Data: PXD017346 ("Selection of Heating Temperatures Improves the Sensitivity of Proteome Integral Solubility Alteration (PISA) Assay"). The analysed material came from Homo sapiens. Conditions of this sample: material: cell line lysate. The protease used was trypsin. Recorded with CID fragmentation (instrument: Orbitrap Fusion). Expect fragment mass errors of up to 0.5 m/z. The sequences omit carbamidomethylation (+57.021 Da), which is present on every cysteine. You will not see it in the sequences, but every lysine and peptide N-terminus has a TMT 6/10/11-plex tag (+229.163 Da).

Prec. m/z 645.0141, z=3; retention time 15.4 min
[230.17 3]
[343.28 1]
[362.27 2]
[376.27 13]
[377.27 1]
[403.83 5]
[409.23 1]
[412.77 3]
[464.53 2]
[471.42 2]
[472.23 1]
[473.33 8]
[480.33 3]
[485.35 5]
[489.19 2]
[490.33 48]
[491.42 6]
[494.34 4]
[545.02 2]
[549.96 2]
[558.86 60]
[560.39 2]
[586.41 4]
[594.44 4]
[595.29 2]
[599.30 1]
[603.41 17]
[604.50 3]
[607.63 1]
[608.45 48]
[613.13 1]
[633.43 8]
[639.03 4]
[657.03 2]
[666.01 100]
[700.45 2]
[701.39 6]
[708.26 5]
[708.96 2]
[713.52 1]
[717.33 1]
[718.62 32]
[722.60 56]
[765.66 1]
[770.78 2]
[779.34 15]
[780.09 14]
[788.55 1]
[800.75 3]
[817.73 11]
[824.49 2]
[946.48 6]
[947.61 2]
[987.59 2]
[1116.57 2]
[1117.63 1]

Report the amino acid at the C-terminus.
It is lysine (K).

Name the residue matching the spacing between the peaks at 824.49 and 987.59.
Observed difference: 163.10. Matching residue: tyrosine (Y). Residue mass: 163.06.

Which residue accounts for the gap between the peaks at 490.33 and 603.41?
Peak-to-peak difference 113.08; matches leucine or isoleucine (L/I), residue mass 113.08.

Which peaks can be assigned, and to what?
376.27 y1
490.33 y2
603.41 y3
718.62 y4
946.48 y6
824.49 b5
412.77 b5^2
987.59 b6
494.34 b6^2
1116.57 b7
558.86 b7^2
608.45 b8^2
666.01 b9^2
722.60 b10^2
779.34 b11^2
473.33 y2-NH3
586.41 y3-NH3
701.39 y4-NH3
485.35 b6-H2O^2
639.03 p-H2O^3
377.27 y1+i
491.42 y2+i
604.50 y3+i
947.61 y6+i
1117.63 b7+i

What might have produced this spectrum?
{"PHMQTYEVDLNK": "confident"}

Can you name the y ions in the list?
y1, y2, y3, y4 and y6.